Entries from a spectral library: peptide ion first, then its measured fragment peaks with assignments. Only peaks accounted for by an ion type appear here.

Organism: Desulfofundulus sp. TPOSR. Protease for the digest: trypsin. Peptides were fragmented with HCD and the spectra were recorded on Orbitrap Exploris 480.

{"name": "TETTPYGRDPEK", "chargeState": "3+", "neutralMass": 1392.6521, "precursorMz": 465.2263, "ms2": [[102.056, 108, "imm. E"], [129.103, 436, "y1-H2O"], [130.087, 254, "y1-NH3"], [136.077, 58, "imm. Y"], [147.113, 218, "y1"], [203.103, 906, "a2"], [213.088, 56, "b2-H2O"], [227.105, 61, "internal PE"], [231.098, 350, "b2"], [276.158, 70, "y2"], [314.136, 64, "b3-H2O"], [373.210, 527, "y3"], [472.234, 81, "y8-H2O++"], [481.242, 1000, "y8++"], [531.762, 142, "y9++"], [582.292, 105, "y10++"], [589.274, 349, "internal PYGRD"], [637.808, 75, "y11-H2O++"], [646.813, 55, "y11++"], [701.363, 177, "y6"], [864.418, 165, "y7"], [961.479, 531, "y8"]]}
Conf.: 99%